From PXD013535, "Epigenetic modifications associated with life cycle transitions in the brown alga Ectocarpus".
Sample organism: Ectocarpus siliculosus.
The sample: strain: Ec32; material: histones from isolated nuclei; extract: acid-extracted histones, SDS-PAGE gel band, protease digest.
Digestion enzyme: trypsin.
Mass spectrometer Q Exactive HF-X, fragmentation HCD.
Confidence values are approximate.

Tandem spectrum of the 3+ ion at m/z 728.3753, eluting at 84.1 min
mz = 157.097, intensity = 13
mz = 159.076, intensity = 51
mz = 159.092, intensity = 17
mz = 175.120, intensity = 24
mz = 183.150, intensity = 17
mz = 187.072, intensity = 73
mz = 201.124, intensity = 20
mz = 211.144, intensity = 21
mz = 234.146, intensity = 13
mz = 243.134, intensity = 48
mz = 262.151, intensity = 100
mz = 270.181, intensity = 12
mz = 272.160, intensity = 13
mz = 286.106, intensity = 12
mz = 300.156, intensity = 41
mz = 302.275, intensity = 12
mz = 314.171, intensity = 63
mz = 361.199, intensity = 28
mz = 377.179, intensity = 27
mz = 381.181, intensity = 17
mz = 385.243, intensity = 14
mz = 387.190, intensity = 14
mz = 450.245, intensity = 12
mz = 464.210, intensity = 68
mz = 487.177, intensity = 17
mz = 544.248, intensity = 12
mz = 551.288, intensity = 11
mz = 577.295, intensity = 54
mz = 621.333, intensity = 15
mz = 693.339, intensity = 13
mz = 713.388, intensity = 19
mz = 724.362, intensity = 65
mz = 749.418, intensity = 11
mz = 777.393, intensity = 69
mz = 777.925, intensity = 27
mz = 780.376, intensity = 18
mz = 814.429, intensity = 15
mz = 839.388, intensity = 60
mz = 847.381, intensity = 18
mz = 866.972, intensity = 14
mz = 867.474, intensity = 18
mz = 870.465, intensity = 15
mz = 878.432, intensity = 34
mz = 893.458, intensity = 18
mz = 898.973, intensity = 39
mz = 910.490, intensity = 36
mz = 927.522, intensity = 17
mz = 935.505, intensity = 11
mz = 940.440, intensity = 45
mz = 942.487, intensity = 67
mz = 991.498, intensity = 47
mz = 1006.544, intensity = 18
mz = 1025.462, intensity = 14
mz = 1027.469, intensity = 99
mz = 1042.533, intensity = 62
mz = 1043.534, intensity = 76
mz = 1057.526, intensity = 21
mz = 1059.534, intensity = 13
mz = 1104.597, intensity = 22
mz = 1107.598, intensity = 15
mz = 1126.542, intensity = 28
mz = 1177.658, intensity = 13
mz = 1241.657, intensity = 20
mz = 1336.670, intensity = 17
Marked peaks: 234.146 -> y2+ +SK, 381.181 -> y3+ +M(ox), 551.288 -> y5+ +GI, 878.432 -> y8+ +TPE, 1104.597 -> y10+ +II, 1241.657 -> y11+ +H, 621.333 -> y11++, 870.465 -> y16++, 898.973 -> y17++ +G, 942.487 -> y18++ +S, 187.072 -> b2+ +DA, 300.156 -> b3+ +L, 387.190 -> b4+ +S, 713.388 -> y7-CH4SO+, 814.429 -> y8-CH4SO+, 927.522 -> y9-CH4SO+, 1177.658 -> y11-CH4SO+, 866.972 -> y17-CH4SO++, 910.490 -> y18-CH4SO++, 159.076 -> a2+, 272.160 -> a3+, 544.248 -> int(PEGIM(ox)), 159.092 -> imm(W), 867.474 -> y17-CH4SO++ M+1
Likeliest peptide: DALSGWGGVVHIITPEGIM(ox)SK
Assignment confidence: firm
Mods: oxidation on M19 | Molecular formula: C97H155N25O30S | Monoisotopic mass: 2182.1092 Da | Cleavages seen: 10 of 20 | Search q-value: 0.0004 | Protein's organism: Ectocarpus siliculosus | Measured neutral mass: 2182.104 Da | Residues the ladder does not order: D1-A2, W6-V10, T14-E16, G17-I18, S20-K21
Apparently also in the isolation window: GVIGYTEEPLVSTDFISDSR/3 at m/z 729.03, with 157.097 -> b2+, 175.120 -> y1+, 262.151 -> y2+, 270.181 -> b3+, 377.179 -> y3+, 464.210 -> y4+, 577.295 -> y5+, 724.362 -> y6+, 839.388 -> y7+, 940.440 -> y8+, 1027.469 -> y9+, 1059.534 -> b10+, 1126.542 -> y10+, 1336.670 -> y12+